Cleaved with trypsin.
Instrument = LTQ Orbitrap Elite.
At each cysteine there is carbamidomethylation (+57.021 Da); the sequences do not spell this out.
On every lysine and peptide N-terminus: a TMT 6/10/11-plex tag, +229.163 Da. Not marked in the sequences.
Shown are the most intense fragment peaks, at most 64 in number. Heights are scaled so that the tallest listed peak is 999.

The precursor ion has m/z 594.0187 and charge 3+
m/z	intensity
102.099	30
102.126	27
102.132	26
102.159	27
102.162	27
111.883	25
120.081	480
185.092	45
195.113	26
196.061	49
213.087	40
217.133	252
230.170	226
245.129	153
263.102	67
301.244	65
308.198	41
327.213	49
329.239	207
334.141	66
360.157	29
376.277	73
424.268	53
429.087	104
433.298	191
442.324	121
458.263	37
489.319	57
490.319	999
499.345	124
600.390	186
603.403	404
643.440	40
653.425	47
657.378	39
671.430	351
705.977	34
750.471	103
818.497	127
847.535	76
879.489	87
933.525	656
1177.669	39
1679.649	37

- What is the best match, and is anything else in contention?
  VLGTAFDPFLGGK [99%]

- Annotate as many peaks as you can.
  imm. F = 120.081 | int DP-CO = 185.092 | int DP = 213.087 | int PF-CO = 217.133 | cleaved tag = 230.170 | int PF = 245.129 | int FD = 263.102 | a1 = 301.244 | b1 = 329.239 | int AFD = 334.141 | int FDP = 360.157 | y1 = 376.277 | y6 2+ = 424.268 | y2 = 433.298 | b2 = 442.324 | y3 = 490.319 | b3 = 499.345 | b4 = 600.390 | y4 = 603.403 | b5-H2O = 653.425 | b5 = 671.430 | y5 = 750.471 | b6 = 818.497 | b7 = 933.525